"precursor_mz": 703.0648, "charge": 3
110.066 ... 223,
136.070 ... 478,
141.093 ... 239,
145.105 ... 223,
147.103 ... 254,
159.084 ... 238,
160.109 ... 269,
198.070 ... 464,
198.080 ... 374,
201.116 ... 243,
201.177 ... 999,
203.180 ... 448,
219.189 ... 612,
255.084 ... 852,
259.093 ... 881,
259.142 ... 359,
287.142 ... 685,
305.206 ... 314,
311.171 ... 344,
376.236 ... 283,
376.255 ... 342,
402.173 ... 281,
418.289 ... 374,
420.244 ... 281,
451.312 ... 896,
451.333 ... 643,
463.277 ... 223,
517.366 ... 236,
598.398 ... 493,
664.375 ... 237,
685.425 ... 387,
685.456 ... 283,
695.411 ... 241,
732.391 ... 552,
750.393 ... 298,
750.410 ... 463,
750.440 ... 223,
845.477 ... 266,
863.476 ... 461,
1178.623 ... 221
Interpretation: [+304.2054]-ASAESIVSEMLSFK[+304.2054], confident
Modifications: an iTRAQ 8-plex tag on the N-terminus and an iTRAQ 8-plex tag on K14 | Theoretical neutral mass: 2106.1492 Da | Share of listed intensity explained: 26% | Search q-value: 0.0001 | Protein: THO complex subunit 5B (Ahy_B06g086015, A0A444YWC1) | Residues the ladder does not order: A3-S5, V7-E9, M10-L11
Matched peaks:
mz,ion
451.312,y1
732.391,b5-H2O
598.398,y2
863.476,b6
685.425,y3
376.255,b1
750.393,b5
845.477,b6-H2O
463.277,b2
1178.623,b9

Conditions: Sample source (organism): Arachis hypogaea. Sample details: run type: fraction series; material: shell; extract: high-pH reversed-phase peptide fraction; itraq channels: mixed treatment conditions. The peptides come from proteins digested with trypsin. Spectrometer: TripleTOF 5600.